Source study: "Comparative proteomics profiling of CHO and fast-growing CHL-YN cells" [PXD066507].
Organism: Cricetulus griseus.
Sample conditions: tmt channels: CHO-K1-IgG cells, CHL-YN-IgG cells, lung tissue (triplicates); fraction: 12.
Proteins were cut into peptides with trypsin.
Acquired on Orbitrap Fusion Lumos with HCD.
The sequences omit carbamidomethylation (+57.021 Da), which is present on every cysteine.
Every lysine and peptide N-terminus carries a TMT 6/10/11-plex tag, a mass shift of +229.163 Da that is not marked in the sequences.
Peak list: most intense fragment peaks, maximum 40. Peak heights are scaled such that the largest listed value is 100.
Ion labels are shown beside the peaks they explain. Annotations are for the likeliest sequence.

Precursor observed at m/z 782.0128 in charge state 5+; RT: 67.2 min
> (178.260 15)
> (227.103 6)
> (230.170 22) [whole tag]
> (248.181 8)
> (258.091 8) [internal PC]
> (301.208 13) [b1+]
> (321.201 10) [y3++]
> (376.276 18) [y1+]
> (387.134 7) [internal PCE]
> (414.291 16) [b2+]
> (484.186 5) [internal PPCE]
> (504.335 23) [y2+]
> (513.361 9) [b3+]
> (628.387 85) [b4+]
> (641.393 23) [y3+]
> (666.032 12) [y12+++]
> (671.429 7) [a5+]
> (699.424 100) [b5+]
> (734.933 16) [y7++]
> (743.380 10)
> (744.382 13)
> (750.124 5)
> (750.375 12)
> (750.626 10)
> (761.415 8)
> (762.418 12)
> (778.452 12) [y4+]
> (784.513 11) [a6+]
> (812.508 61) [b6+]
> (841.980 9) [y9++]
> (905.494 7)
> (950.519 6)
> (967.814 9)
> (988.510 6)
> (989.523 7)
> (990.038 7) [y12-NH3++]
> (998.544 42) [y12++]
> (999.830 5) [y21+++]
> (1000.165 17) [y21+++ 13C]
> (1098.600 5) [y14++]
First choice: AIVDALPPPCESACSLPTDVDKWFHHQK (99%)
Chemical formula: C167[13C]12H276N41[15N]3O49S2 | Share of listed intensity explained: 80% | From protein: inorganic diphosphatase (Ppa1, A0A9J7EWB5) | Protein's organism: Cricetulus griseus | Residues the ladder does not order: P8-C14, S15-L16, P17-D19, V20-D21, K22-F24